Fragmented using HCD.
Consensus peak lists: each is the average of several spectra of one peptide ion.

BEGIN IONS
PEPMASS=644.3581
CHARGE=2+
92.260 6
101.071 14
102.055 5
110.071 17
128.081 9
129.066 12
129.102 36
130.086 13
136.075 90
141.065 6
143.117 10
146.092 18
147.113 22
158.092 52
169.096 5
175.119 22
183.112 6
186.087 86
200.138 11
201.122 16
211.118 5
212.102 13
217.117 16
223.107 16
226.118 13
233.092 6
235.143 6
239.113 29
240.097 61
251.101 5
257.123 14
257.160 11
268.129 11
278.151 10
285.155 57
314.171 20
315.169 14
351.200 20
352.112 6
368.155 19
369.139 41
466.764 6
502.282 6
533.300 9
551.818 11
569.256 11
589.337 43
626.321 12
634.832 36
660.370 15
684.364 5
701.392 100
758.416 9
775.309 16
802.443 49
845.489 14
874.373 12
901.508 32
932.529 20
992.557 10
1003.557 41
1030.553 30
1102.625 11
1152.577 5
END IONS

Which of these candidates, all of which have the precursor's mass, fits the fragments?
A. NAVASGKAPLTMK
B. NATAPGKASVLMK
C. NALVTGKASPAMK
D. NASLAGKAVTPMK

(A)

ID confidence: almost certain
Ion assignments:
mz,ion
147.113,y(1)
278.151,y(2)
589.337,y(5)
660.370,y(6)
845.489,y(8)
466.764,y(9)^2+
1003.557,y(10)
502.282,y(10)^2+
1102.625,y(11)
551.818,y(11)^2+
186.087,b(2)
285.155,b(3)
129.102,y(1)-H2O
130.086,y(1)-NH3
268.129,b(3)-NH3
992.557,b(11)-H2O
158.092,a(2)
257.160,a(3)
315.169,internal-VASG